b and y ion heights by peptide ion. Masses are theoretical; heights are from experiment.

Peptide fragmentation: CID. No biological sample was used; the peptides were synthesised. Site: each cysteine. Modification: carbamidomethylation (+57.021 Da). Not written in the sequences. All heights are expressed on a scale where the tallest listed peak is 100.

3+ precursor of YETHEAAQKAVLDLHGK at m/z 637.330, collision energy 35
204.13|5 = y2
266.11|1 = b4++
285.16|1 = y5++
293.11|11 = b2
341.19|7 = y3
366.15|3 = b6++
391.23|2 = y7++
394.16|5 = b3
401.67|5 = b7++
426.75|11 = y8++
454.28|37 = y4
465.70|3 = b8++
490.80|17 = y9++
531.22|7 = b4
554.83|6 = y10++
565.27|51 = b10++
569.30|30 = y5
590.35|9 = y11++
614.80|39 = b11++
625.86|44 = y12++
660.26|12 = b5
671.34|8 = b12++
682.39|56 = y6
690.39|20 = y13++
728.86|52 = b13++
731.30|13 = b6
758.92|26 = y14++
781.46|53 = y7
785.40|7 = b14++
802.34|18 = b7
809.44|100 = y15++
852.49|47 = y8
853.93|34 = b15++
873.96|12 = y16++
882.44|19 = b16++
930.40|39 = b8
980.59|6 = y9
1058.49|6 = b9
1108.65|1 = y10
1129.53|1 = b10
1179.68|1 = y11
1228.60|1 = b11
1250.72|1 = y12
1341.68|1 = b12
1379.76|1 = y13
1456.71|1 = b13
1569.79|1 = b14
1617.87|1 = y15

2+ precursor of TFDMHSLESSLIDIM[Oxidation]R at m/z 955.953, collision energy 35
322.15|4 = y2
364.15|10 = b3
435.24|34 = y3
475.75|2 = y8++
481.21|1 = b8++
495.19|3 = b4
524.72|3 = b9++
540.27|3 = y9++
550.27|49 = y4
568.24|5 = b10++
632.25|34 = b5
640.33|5 = y11++
663.35|34 = y5
681.32|5 = b12++
708.86|47 = y12++
719.28|36 = b6
738.84|7 = b13++
774.38|48 = y13++
776.43|23 = y6
795.38|4 = b14++
832.37|53 = b7
863.47|41 = y7
868.90|12 = b15++
905.43|27 = y15++
950.50|1 = y8
961.41|13 = b8
1048.44|19 = b9
1079.54|73 = y9
1135.47|12 = b10
1192.62|54 = y10
1248.56|24 = b11
1279.66|100 = y11
1361.64|64 = b12
1416.72|25 = y12
1476.67|59 = b13
1547.76|3 = y13
1589.75|12 = b14
1662.78|3 = y14
1736.79|13 = b15

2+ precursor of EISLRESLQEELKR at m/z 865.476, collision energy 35
243.13|1 = b2
303.21|2 = y2
330.17|1 = b3
408.22|1 = b7++
416.30|14 = y3
443.25|1 = b4
458.27|1 = y7++
464.76|1 = b8++
501.78|1 = y8++
545.34|20 = y4
566.30|1 = y9++
593.31|1 = b10++
599.35|8 = b5
644.35|3 = y10++
674.38|7 = y5
700.90|8 = y11++
714.37|2 = b12++
728.39|9 = b6
744.41|10 = y12++
778.42|3 = b13++
800.95|100 = y13++
802.44|9 = y6
815.43|4 = b7
915.53|7 = y7
928.51|4 = b8
1002.56|22 = y8
1056.57|8 = b9
1131.60|22 = y9
1185.61|27 = b10
1287.70|2 = y10
1314.65|27 = b11
1400.79|2 = y11
1427.74|14 = b12
1487.82|1 = y12
1555.83|63 = b13
1600.90|1 = y13

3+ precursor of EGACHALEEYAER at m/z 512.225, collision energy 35
175.12|12 = y1
187.07|2 = b2
188.10|1 = y3++
258.11|1 = b3
269.63|28 = y4++
278.10|1 = b5++
304.16|43 = y2
313.62|1 = b6++
334.16|16 = y5++
370.16|7 = b7++
375.20|100 = y3
398.68|29 = y6++
418.14|3 = b4
434.68|6 = b8++
455.22|9 = y7++
499.21|14 = b9++
538.26|96 = y4
555.20|1 = b5
559.27|7 = y9++
580.74|7 = b10++
616.26|7 = b11++
626.24|2 = b6
639.28|6 = y10++
667.30|76 = y5
674.80|3 = y11++
680.78|3 = b12++
703.31|3 = y12++
739.32|3 = b7
796.35|51 = y6
868.36|1 = b8
909.43|1 = y7
980.47|29 = y8
997.40|1 = b9

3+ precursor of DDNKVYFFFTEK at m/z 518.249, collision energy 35
147.11|1 = y1
189.11|1 = y3++
231.06|8 = b2
237.10|1 = b4++
276.16|4 = y2
286.64|1 = b5++
336.17|35 = y5++
368.17|20 = b6++
377.20|24 = y3
409.71|48 = y6++
441.70|51 = b7++
473.20|11 = b4
491.24|24 = y7++
515.24|1 = b8++
524.27|60 = y4
540.77|2 = y8++
572.27|39 = b5
588.77|11 = b9++
604.82|3 = y9++
639.30|5 = b10++
661.84|48 = y10++
671.34|100 = y5
703.82|4 = b11++
719.36|8 = y11++
735.33|54 = b6
818.41|52 = y6
882.40|37 = b7
981.47|6 = y7
1029.47|6 = b8
1080.54|1 = y8
1176.54|1 = b9
1277.58|1 = b10

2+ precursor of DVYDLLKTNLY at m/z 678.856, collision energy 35
215.10|3 = b2
295.17|6 = y2
378.17|4 = b3
409.21|2 = y3
424.23|1 = b7++
432.76|1 = y7++
490.28|1 = y8++
493.19|13 = b4
510.26|13 = y4
531.78|13 = b9++
571.81|21 = y9++
588.32|100 = b10++
606.28|29 = b5
621.34|6 = y10++
638.35|59 = y5
719.36|53 = b6
751.43|39 = y6
847.46|10 = b7
864.52|9 = y7
948.50|6 = b8
979.55|11 = y8
1062.55|23 = b9
1142.61|10 = y9
1175.63|35 = b10
1241.68|1 = y10

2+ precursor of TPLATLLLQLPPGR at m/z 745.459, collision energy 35
232.14|1 = y2
312.19|1 = b3
329.19|2 = y3
383.23|1 = b4
426.25|100 = y4
484.28|1 = b5
539.33|12 = y5
554.35|1 = y10++
589.87|1 = y11++
597.36|2 = b6
646.41|1 = y12++
667.39|7 = y6
710.44|5 = b7
780.47|7 = y7
823.53|6 = b8
893.56|5 = y8
951.59|12 = b9
1006.64|2 = y9
1064.67|88 = b10
1107.69|2 = y10
1161.72|2 = b11
1178.73|1 = y11
1258.78|1 = b12
1291.81|1 = y12
1315.80|1 = b13